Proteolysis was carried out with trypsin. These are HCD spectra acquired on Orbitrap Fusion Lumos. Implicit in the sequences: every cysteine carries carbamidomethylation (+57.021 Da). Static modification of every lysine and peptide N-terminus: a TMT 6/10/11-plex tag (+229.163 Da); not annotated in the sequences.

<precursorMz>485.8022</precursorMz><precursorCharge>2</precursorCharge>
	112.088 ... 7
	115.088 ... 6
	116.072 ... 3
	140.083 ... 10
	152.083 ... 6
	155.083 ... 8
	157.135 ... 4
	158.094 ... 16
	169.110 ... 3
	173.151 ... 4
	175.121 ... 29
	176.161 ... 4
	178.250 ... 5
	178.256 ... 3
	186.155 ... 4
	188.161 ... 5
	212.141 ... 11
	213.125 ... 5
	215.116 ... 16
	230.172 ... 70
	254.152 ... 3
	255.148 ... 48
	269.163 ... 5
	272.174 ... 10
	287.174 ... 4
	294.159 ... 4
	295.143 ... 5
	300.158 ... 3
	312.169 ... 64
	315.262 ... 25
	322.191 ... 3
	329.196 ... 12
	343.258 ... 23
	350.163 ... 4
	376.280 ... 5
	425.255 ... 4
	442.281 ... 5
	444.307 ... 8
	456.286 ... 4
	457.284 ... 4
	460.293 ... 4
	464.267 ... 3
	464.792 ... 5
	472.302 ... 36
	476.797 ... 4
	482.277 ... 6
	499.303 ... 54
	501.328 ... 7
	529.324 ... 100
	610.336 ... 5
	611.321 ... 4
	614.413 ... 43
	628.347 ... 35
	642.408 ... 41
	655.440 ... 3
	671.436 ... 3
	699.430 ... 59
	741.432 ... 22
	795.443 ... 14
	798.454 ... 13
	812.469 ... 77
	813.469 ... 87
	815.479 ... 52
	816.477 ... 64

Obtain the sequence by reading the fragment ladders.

The precursor ion at m/z 485.8022 carries charge 2+, so its neutral mass is 969.590 Da.

y fragments, read from the C-terminus, starting with one water and one proton (19.018):
y1 175.121: +156.103 = R
y2 272.174: +97.053 = P
y3 329.196: +57.022 = G
y4 442.281: +113.085 = L/I
y5 499.303: +57.022 = G
y6 628.347: +129.044 = E
Step from the last y ion to MH+: 342.25 = L/I with the terminal +229.16

b ladder, read from the N-terminal end, beginning with a proton (1.007):
b1 343.258: +342.251 = L/I with the terminal +229.16
b2 472.302: +129.044 = E
b3 529.324: +57.022 = G
b4 642.408: +113.084 = L/I
b5 699.430: +57.022 = G
The last b ion falls 253.16 short of MH+ minus water, which corresponds to maybe P + R; order not shown

Record: peptide IEGIGPR, matched; mass 969.581 Da, calculated. The mass differences alone cannot distinguish L from I.

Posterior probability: 99%
Ion assignments: imm(R-NH3) at 112.09, int(GP) at 155.08, y1-NH3+ at 158.09, y1+ at 175.12, tag ion at 230.17, y2-NH3+ at 255.15, y2+ at 272.17, int(EGI) at 300.16, y3-NH3+ at 312.17, a1+ at 315.26, y3+ at 329.20, b1+ at 343.26, y4-NH3+ at 425.26, y4+ at 442.28, a2+ at 444.31, b2+ at 472.30, precursor-H2O++ at 476.80, y5-NH3+ at 482.28, y5+ at 499.30, a3+ at 501.33, b3+ at 529.32, y6-H2O+ at 610.34, y6-NH3+ at 611.32, a4+ at 614.41, y6+ at 628.35, b4+ at 642.41, a5+ at 671.44, b5+ at 699.43